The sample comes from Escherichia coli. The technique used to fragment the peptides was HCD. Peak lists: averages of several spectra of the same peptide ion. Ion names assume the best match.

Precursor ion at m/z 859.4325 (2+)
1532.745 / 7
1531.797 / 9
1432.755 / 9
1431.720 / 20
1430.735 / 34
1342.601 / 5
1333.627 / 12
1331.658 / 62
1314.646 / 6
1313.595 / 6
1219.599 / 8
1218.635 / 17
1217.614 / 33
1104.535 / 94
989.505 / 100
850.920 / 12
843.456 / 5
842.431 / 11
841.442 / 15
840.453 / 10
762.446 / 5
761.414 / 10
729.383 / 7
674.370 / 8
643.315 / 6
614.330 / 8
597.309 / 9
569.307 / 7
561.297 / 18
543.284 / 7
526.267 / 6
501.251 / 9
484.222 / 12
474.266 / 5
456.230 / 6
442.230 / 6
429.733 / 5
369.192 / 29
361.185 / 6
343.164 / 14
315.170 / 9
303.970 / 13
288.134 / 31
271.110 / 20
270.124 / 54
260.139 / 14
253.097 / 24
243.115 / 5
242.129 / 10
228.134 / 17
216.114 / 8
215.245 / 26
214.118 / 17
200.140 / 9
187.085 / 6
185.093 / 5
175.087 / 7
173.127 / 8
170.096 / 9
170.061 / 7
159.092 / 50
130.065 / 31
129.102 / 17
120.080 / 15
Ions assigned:
- 361.19: y3
- 474.27: y4
- 561.30: y5
- 761.41: y7
- 429.73: y8(2+)
- 989.51: y9
- 1104.54: y10
- 1217.61: y11
- 1331.66: y12
- 1430.74: y13
- 1531.80: y14
- 288.13: b2
- 501.25: b4
- 614.33: b5
- 543.28: y5-H2O
- 840.45: y8-H2O
- 841.44: y8-NH3
- 1314.65: y12-NH3
- 270.12: b2-H2O
- 369.19: b3-H2O
- 484.22: b4-NH3
- 597.31: b5-NH3
- 260.14: a2
- 850.92: parent-NH3(2+)
- 185.09: int(PS)
- 200.14: int(NL-CO)
- 214.12: int(VN)
- 228.13: int(NL)
- 315.17: int(TVN)
- 343.16: int(NLD)
- 442.23: int(VNLD)
- 159.09: immonium W
- 1218.64: y11 M+1
- 1431.72: y13 M+1
Putative peptide: WTVNLDMPSLSLRGE, probability 99%
Calculated monoisotopic mass: 1716.8505 Da
Share of listed intensity explained: 71%
Stretches of unproven order: S9-L10, R13-E15